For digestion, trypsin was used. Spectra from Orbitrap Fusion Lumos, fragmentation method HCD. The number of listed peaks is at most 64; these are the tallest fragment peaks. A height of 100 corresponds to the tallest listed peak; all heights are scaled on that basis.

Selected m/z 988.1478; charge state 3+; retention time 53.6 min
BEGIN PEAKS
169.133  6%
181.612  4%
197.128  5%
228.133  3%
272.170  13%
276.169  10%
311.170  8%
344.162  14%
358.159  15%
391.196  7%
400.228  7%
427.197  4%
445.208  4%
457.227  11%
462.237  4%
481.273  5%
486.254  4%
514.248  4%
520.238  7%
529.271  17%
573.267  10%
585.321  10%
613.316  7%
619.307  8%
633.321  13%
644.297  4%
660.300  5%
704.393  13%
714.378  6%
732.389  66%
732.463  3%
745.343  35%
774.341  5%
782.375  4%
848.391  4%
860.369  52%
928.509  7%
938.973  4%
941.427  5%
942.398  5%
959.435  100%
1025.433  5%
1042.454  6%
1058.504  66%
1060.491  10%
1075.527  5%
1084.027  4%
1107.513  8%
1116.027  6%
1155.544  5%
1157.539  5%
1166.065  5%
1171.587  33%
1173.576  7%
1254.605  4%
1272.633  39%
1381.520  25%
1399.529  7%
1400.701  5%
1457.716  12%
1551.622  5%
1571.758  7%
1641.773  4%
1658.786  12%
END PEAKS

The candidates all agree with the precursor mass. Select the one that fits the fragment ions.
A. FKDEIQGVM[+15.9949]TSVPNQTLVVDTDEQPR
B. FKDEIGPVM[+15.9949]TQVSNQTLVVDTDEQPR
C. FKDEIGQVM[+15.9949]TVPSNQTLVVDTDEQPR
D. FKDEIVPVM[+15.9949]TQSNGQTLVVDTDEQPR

Choose D, FKDEIVPVM[+15.9949]TQSNGQTLVVDTDEQPR. In terms of matched b and y ions, the counts are 15 for A, 15 for B, 15 for C and 21 for D.

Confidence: 99%
Identified fragments:
ion	m/z
y2	272.170
y3	400.228
y4	529.271
y5	644.297
y6	745.343
y7	860.369
y8	959.435
y9	1058.504
y10	1171.587
y11	1272.633
y12	1400.701
y13	1457.716
y14	1571.758
y15	1658.786
y20++	1116.027
b2	276.169
b3	391.196
b4	520.238
b5	633.321
b6	732.389
b8	928.509
y8-H2O	941.427
y15-NH3	1641.773
y20-CH4SO++	1084.027
y20-NH3++	1107.513
b6-H2O	714.378
a6	704.393
internal VP-CO	169.133
internal VP	197.128
internal PVM[+15.9949]	344.162
internal DEI	358.159
internal PVM[+15.9949]T	445.208
internal DEIV	457.227
internal KDEI	486.254
internal PVM[+15.9949]TQ	573.267
internal PVM[+15.9949]TQS	660.300